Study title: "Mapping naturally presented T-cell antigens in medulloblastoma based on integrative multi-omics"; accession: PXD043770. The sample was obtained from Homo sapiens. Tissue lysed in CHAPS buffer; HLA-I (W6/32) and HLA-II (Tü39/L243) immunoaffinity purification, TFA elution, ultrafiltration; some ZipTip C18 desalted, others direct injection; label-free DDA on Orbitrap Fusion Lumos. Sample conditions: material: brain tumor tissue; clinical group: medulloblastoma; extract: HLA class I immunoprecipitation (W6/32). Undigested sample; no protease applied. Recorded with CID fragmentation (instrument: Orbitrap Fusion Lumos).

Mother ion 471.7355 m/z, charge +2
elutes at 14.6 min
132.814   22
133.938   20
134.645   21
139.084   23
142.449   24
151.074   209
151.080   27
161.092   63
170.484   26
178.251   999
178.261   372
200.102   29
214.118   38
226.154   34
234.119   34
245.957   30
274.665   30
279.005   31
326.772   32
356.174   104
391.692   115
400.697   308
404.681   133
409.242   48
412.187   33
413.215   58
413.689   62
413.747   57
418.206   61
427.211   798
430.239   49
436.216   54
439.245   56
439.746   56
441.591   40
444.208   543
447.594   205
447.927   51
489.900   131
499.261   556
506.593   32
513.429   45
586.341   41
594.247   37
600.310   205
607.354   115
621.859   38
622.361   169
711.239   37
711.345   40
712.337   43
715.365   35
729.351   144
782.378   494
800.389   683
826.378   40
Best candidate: AAAERPGEAA
Confidence in the match: very strong, 99%
Close rivals: -
Chemical formula: C38H63N13O15 | Calculated mass: 941.4567 Da | Backbone bonds with an ion: 7 of 9 | Source protein: Myristoylated alanine-rich C-kinase substrate (MARCKS, P29966) | Protein's organism: Homo sapiens | Observed mass: 941.456 Da
Labelled peaks: 427.211 b9++; 800.389 y8+; 499.261 b5+; 444.208 y5+; 782.378 b8+; 400.697 y8++; 600.310 y6+; 729.351 y7+; 391.692 b8++; 356.174 y7-H2O++; 161.092 y2+; 418.206 b9-H2O++; 436.216 y9++; 711.345 y7-H2O+; 214.118 b3+